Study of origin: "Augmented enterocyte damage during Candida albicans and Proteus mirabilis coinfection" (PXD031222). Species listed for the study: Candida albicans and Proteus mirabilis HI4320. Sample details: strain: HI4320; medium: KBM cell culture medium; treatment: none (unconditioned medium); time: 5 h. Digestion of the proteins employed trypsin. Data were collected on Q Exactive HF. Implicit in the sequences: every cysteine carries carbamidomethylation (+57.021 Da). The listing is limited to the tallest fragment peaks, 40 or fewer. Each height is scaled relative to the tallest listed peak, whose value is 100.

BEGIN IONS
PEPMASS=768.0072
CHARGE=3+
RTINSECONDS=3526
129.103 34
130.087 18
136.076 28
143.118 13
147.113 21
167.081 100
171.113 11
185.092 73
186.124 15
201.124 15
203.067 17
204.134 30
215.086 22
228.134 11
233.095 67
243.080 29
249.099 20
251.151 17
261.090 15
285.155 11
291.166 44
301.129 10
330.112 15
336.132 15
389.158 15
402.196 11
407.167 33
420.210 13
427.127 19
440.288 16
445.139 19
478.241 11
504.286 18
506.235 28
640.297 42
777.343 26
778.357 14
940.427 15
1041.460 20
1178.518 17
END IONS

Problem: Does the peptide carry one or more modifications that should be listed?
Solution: No modifications to list.

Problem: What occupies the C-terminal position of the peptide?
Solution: Lysine [K].

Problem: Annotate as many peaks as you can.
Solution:
y1 +K	147.113
y2 +G	204.134
y3 +S	291.166
y4 +E	420.210
y6 +GY	640.297
y7 +H	777.343
y8 +Y	940.427
y9 +T	1041.460
y10 +H	1178.518
b2 +EM	261.090
y1-H2O	129.103
y1-NH3	130.087
y2-H2O	186.124
y4-H2O	402.196
b2-H2O	243.080
b3-H2O	330.112
b4-H2O	445.139
a2	233.095
internal GI-CO	143.118
internal GI	171.113
internal SD	203.067
internal IN	228.134
internal GIN	285.155
internal YH	301.129
immonium Y	136.076

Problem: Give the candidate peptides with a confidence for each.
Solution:
1) EMSDLTGINYHTYHGYESGK | confident

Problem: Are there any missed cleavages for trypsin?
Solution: There are none.

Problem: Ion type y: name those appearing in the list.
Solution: y1, y2, y3, y4, y6, y7, y8, y9 and y10.